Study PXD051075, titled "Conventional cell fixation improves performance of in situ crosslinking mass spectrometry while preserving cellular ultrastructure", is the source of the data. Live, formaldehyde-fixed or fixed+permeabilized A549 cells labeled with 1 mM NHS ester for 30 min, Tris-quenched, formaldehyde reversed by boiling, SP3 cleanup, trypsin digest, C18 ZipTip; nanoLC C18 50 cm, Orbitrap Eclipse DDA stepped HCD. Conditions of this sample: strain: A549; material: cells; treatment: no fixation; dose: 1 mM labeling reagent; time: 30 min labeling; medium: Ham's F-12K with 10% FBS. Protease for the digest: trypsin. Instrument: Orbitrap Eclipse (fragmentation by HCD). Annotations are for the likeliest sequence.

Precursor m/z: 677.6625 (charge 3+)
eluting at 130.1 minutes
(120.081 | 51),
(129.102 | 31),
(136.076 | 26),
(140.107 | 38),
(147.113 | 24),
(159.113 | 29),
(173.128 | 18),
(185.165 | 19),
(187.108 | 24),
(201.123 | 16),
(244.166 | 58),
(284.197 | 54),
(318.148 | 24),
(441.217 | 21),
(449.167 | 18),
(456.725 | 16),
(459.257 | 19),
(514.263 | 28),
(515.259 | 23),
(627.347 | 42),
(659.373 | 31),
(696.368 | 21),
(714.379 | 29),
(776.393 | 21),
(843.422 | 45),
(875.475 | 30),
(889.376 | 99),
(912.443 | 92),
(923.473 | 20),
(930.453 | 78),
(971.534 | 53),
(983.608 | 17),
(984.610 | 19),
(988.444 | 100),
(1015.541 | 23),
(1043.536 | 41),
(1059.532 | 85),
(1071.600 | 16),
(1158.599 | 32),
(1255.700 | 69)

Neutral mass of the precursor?
Take the m/z, subtract 1.00728, multiply what remains by 3, and you get 2029.966 Da.

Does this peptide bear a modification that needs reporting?
Yes, the peptide bears deamidation on N11.

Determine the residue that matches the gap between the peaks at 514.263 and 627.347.
The gap is 113.084, which matches leucine or isoleucine (L/I), residue mass 113.084.

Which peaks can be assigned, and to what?
988.444 is y8, 889.376 is y7, 912.443 is b8-H2O, 930.453 is b8, 120.081 is F immonium, 843.422 is b7, 627.347 is b5, 1043.536 is b9, 129.102 is y1-H2O, 714.379 is b6, 514.263 is b4, 136.076 is Y immonium, 147.113 is y1, 1015.541 is a9, 696.368 is b6-H2O, 441.217 is y3, 449.167 is N[Deamidated]DFA internal, 173.128 is LS-CO internal, 201.123 is LS internal, 456.725 is b8-H2O++

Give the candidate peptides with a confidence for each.
- RLEDLSESIVN[Deamidated]DFAYMK (fairly confident)

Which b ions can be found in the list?
b4, b5, b6, b7, b8 and b9.

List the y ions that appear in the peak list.
y1, y3, y7 and y8.